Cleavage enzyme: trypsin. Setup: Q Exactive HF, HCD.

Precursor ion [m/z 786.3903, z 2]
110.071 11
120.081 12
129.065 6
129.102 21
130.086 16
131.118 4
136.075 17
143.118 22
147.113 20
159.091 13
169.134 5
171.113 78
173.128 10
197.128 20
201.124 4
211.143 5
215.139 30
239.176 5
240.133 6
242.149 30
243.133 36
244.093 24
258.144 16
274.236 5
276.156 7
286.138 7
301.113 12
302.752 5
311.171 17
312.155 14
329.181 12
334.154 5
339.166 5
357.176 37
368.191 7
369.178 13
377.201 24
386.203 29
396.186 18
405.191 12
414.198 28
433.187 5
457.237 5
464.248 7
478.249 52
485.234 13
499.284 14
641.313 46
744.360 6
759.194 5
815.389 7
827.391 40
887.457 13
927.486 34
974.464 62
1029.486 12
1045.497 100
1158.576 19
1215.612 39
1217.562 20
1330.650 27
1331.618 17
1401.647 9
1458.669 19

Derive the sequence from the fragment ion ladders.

The neutral mass is 1570.766 Da for the 2+ precursor at m/z 786.3903.

y ladder (C-terminus first), start = water + proton (19.018):
y1 147.113: +128.095 = K
y2 276.156: +129.043 = E
y3 377.201: +101.045 = T
y4 478.249: +101.048 = T
y5 641.313: +163.064 = Y
y6 827.391: +186.078 = W
y7 974.464: +147.073 = F
y8 1045.497: +71.033 = A
y9 1158.576: +113.079 = L/I
y10 1215.612: +57.036 = G
Delta mass, final y ion to intact peptide (MH+): 356.16 = an unresolved gap

For the b series, read from the N-terminus and start from a proton (1.007):
b2 171.113: +170.106 = a mass that would fit A + V, or G + L/I
b3 242.149: +71.036 = A
b4 357.176: +115.027 = D
b5 414.198: +57.022 = G

Combined: <gap 170.106>ADGLAFWYTTEK. These steps give only the mass of each gap. Mass does not tell L from I, so L stands for either.

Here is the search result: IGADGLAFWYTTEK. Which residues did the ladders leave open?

IG accounts for the 170.106 gap (calc. 170.106).
Peptide mass: 1570.767 Da (calculated).

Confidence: 0.99
Interpreted peaks:
F immonium	120.081
GA internal	129.065
y1-H2O	129.102
y1-NH3	130.086
Y immonium	136.075
a2	143.118
y1	147.113
W immonium	159.091
b2	171.113
b3	242.149
GAD internal	244.093
y2-H2O	258.144
y2	276.156
DGL internal	286.138
GADG internal	301.113
a4	329.181
FW internal	334.154
b4-H2O	339.166
b4	357.176
y3	377.201
a5	386.203
b5-H2O	396.186
AFW internal	405.191
b5	414.198
y4	478.249
y5	641.313
y6	827.391
y7	974.464
y8	1045.497
y9	1158.576
y10	1215.612